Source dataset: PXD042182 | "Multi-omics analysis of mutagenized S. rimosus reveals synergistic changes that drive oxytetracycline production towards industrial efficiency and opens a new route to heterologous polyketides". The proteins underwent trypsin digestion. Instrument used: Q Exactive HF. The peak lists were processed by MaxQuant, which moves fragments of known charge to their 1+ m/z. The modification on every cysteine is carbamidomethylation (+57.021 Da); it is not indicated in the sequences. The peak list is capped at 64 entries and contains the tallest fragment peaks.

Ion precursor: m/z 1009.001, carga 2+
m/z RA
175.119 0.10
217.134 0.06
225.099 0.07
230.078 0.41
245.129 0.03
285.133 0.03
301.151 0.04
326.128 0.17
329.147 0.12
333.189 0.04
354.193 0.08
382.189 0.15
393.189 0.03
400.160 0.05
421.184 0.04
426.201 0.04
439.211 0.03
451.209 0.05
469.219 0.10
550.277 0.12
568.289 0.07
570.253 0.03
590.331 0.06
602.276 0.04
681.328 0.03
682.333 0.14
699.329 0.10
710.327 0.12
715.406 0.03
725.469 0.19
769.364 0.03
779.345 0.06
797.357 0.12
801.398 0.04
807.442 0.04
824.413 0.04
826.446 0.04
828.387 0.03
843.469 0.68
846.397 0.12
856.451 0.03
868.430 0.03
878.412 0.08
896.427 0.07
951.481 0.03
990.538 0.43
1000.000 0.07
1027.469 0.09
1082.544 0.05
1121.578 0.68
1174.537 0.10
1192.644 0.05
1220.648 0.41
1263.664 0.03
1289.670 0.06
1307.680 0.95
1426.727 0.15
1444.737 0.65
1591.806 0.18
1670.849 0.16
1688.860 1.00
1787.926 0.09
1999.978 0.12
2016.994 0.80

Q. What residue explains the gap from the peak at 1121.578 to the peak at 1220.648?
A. gap=99.070; residue=valine (V); residue mass=99.068

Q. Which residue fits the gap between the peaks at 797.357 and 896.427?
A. The observed gap, 99.070, agrees with the residue mass of valine (V), 99.068.

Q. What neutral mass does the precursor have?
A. The value is 2015.987 Da, the product of (m/z − 1.00728) and 2.

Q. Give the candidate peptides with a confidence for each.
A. DNVPFHSVMFPATQLGTR (prob. 99%)

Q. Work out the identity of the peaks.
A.
175.119 y1
217.134 PF-CO internal
225.099 HS internal
230.078 b2
245.129 PF internal
285.133 FH internal
301.151 a3
329.147 b3
333.189 y3
382.189 PFH internal
426.201 b4
469.219 PFHS internal
568.289 PFHSV internal
682.333 a6
699.329 PFHSVM internal
710.327 b6
769.364 a7
779.345 b7-H2O
797.357 b7
826.446 y8-NH3
843.469 y8
868.430 a8
878.412 b8-H2O
896.427 b8
951.481 y17 2+
990.538 y9
1000.000 parent-H2O 2+
1027.469 b9
1121.578 y10
1174.537 b10
1220.648 y11
1289.670 y12-H2O
1307.680 y12
1426.727 y13-H2O
1444.737 y13
1591.806 y14
1670.849 y15-H2O
1688.860 y15
1787.926 y16
2016.994 parent

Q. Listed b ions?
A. b2, b3, b4, b6, b7, b8, b9 and b10.

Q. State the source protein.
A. Methionine--tRNA ligase (metG, A0ABY3Z3T8), residues 303 to 320.